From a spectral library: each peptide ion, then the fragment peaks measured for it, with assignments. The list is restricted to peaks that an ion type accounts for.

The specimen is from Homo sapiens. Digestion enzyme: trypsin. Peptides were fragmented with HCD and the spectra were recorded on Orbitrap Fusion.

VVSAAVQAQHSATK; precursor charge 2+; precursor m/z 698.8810
	147.111 | 111 (y_1)
	159.076 | 121 (internal-SA)
	171.149 | 726 (a_2)
	199.144 | 338 (b_2)
	230.113 | 145 (internal-SAA)
	248.160 | 137 (y_2)
	286.174 | 165 (b_3)
	329.181 | 322 (internal-VSAA)
	406.227 | 135 (y_4)
	410.240 | 117 (b_5-H2O)
	428.251 | 333 (b_5)
	485.262 | 206 (y_9 2+)
	543.286 | 279 (y_5)
	599.814 | 367 (y_12 2+)
	742.387 | 609 (y_7)
	852.430 | 223 (y_8-H2O)
	853.413 | 350 (y_8-NH3)
	870.444 | 806 (y_8)
	969.524 | 725 (y_9)
	1040.548 | 499 (y_10)
	1111.576 | 175 (y_11)
	1198.615 | 1000 (y_12)
Match probability: 99%

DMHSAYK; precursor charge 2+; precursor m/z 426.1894
	129.102 | 907 (y_1-H2O)
	130.086 | 514 (y_1-NH3)
	136.076 | 1000 (Y immonium)
	147.113 | 525 (y_1)
	219.080 | 232 (a_2)
	225.098 | 243 (internal-HS)
	269.106 | 85 (internal-MH)
	278.124 | 59 (internal-HSA-H2O)
	292.165 | 65 (y_2-H2O)
	294.148 | 63 (y_5-H2O 2+)
	296.135 | 167 (internal-HSA)
	303.154 | 199 (y_5 2+)
	310.177 | 219 (y_2)
	366.124 | 159 (b_3-H2O)
	381.214 | 115 (y_3)
	384.134 | 235 (b_3)
	453.156 | 172 (b_4-H2O)
	459.200 | 113 (internal-HSAY)
	468.246 | 307 (y_4)
	471.165 | 122 (b_4)
	524.192 | 237 (b_5-H2O)
	542.203 | 89 (b_5)
	587.298 | 80 (y_5-H2O)
	605.306 | 216 (y_5)
Match probability: 99%

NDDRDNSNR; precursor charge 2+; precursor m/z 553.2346
	381.187 | 275 (y_6 2+)
	438.700 | 1000 (y_7 2+)
	490.231 | 260 (y_4)
	544.723 | 436 (precursor-NH3 2+)
	605.270 | 205 (y_5)
	616.232 | 202 (b_5)
Match probability: 99%

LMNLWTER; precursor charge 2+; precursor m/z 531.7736
	159.091 | 40 (W immonium)
	175.119 | 120 (y_1)
	200.140 | 70 (internal-NL-CO)
	217.137 | 387 (a_2)
	228.134 | 30 (internal-NL)
	245.132 | 117 (b_2)
	246.091 | 72 (internal-MN)
	304.162 | 22 (y_2)
	359.175 | 141 (b_3)
	388.182 | 25 (y_3-NH3)
	405.209 | 165 (y_3)
	414.213 | 31 (internal-NLW)
	574.263 | 49 (y_4-NH3)
	591.290 | 446 (y_4)
	704.373 | 285 (y_5)
	801.390 | 123 (y_6-NH3)
	818.416 | 1000 (y_6)
	932.434 | 90 (y_7-NH3)
	949.459 | 263 (y_7)
Match probability: 99%